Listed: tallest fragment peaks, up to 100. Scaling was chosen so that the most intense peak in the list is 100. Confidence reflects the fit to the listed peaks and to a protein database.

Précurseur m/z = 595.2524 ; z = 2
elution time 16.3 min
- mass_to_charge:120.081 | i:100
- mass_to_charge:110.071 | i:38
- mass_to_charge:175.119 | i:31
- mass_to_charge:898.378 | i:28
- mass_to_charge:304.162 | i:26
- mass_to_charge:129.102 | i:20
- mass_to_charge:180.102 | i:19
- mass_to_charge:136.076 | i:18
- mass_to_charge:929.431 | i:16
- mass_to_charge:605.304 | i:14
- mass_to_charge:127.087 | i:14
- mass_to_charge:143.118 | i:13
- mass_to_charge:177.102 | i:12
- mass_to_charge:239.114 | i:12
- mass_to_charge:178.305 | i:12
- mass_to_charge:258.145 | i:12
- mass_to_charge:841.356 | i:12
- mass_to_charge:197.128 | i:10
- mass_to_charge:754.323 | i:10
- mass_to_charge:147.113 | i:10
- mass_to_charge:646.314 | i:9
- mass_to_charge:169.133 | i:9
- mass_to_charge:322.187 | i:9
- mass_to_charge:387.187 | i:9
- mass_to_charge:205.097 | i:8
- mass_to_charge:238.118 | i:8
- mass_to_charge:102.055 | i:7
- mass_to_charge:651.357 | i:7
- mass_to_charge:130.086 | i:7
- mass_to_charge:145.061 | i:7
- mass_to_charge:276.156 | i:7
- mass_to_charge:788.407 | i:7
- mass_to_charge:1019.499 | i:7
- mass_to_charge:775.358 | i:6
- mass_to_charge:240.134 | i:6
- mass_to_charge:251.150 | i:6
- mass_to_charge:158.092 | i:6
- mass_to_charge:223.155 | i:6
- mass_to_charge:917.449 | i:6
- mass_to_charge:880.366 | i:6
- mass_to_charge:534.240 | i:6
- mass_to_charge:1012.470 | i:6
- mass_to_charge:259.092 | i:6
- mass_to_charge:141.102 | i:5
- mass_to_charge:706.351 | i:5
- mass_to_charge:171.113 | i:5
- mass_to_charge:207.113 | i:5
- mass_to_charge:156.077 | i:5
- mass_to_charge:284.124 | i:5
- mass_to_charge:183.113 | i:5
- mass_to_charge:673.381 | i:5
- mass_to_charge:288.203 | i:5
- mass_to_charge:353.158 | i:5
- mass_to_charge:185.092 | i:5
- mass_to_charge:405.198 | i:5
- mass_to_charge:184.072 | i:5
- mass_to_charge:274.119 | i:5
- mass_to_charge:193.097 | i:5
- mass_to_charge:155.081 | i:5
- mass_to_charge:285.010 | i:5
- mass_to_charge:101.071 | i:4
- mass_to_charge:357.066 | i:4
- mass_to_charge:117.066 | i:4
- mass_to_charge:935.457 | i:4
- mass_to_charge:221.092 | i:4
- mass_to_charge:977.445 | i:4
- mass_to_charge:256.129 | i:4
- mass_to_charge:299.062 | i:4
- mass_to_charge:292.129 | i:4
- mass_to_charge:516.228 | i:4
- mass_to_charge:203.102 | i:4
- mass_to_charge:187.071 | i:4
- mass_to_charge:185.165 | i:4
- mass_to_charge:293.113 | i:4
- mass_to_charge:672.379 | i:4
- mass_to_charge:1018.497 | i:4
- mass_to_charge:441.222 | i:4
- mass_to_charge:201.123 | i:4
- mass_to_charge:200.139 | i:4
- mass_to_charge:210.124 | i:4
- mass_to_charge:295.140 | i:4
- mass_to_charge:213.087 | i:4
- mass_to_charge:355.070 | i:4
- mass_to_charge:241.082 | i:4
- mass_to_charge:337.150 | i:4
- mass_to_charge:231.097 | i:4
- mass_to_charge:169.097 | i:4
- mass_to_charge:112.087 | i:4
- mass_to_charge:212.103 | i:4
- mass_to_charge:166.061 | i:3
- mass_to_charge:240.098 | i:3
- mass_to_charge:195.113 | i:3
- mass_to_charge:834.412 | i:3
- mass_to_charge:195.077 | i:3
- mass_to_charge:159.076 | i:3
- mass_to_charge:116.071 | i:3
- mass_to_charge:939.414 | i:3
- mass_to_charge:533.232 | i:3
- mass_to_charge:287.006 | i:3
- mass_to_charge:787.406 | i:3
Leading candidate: SGFGSGYEEQ[+0.9840]K
Assignment confidence: almost certain
Modifications: deamidation on Q10 | Monoisotopic mass: 1188.4935 Da | Mass error: -2.7 ppm | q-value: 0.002 | Protein: Chitin-binding type-4 domain-containing protein (O3P69_002488, A0AAW0UNA1) | Location: 223-233 | Species: Scylla paramamosain | Measured neutral mass: 1188.490 Da | Stretches of unproven order: S1-G2, G6-Y7
Interpreted peaks: {"immonium F": 120.081, "y(8)": 898.378, "y(1)-H2O": 129.102, "immonium Y": 136.076, "y(2)-H2O": 258.145, "y(7)": 841.356, "y(6)": 754.323, "y(1)": 147.113, "y(3)-H2O": 387.187, "immonium E": 102.055, "y(1)-NH3": 130.086, "b(2)": 145.061, "y(2)": 276.156, "y(8)-H2O": 880.366, "y(4)": 534.240, "y(3)": 405.198, "b(3)-H2O": 274.119, "a(2)": 117.066, "b(3)": 292.129, "y(4)-H2O": 516.228}

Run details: The biological material was derived from Scylla paramamosain. Proteins were digested with trypsin. The instrument in this experiment was Orbitrap Fusion Lumos; ions were fragmented by HCD.